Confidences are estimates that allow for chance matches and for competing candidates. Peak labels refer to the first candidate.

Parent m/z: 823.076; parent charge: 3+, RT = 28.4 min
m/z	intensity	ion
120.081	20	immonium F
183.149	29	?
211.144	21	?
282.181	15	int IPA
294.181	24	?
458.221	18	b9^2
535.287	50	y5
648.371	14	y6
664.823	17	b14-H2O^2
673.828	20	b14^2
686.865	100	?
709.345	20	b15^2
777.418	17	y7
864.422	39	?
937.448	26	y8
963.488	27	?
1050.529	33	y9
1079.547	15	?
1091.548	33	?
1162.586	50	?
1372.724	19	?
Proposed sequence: TARPEVM[Oxidation]GGLGGFGALC[Carbamidomethyl]EIPAGYK
Estimated confidence: 0.90
Theoretical neutral mass: 2466.2036 Da
Bonds covered: 7 of 23
Observed mass: 2466.206 Da
Order not shown by the fragments: T1-G9, L10-G14, P20-K24

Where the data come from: Recorded for this sample: material: biological traces on historical clothing; extract: SDS-PAGE single band, trypsin digest. Enzymatic digestion was performed using trypsin. Spectra were acquired on Orbitrap Astral.